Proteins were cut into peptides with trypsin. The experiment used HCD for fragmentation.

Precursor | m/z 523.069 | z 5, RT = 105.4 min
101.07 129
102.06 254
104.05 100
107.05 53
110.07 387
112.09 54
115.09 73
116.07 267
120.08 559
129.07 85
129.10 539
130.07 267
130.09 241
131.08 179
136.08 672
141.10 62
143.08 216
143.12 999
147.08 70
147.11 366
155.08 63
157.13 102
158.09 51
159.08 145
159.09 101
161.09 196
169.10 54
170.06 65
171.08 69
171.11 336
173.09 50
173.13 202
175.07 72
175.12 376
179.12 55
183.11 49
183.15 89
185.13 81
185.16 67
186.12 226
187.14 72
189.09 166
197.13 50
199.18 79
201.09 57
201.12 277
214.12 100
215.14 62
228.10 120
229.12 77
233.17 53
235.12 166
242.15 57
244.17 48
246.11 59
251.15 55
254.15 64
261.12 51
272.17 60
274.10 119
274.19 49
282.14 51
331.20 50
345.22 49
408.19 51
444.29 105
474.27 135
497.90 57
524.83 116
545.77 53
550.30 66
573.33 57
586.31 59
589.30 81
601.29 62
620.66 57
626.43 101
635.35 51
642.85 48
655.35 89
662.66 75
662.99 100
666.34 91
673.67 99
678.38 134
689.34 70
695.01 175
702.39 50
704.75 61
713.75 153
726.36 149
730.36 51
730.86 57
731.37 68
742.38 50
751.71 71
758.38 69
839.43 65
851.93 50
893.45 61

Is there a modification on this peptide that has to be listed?
Yes. To report: oxidation on M9.

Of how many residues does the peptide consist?
Peptide length = 23 residues.

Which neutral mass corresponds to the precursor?
Subtract 1.00728 from the m/z and multiply the result by 5: 2610.309 Da.

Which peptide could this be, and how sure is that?
AVSTGLPHM[Oxidation]IQELQNHIHDEGLR (almost certain)

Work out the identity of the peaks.
  143.12 a2
  110.07 imm H
  175.12 y1
  171.11 b2
  102.06 imm E
  695.01 y17^3
  726.36 y6
  474.27 y4
  101.07 imm Q
  228.10 int(STG-18)
  104.05 imm M
  662.99 y16^3+i
  666.34 y11^2
  589.30 y5
  662.66 y16^3
  751.71 y19^3
  731.37 y12^2+i
  839.43 y7
  601.29 y10-17^2
  246.11 int(STG)
  730.86 y12^2
  112.09 imm R-17
  545.77 y9^2
  158.09 y1-17
  345.22 y3

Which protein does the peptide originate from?
Cullin-2 (CUL2, Q13617), residues 303 to 325.

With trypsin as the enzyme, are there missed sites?
Zero.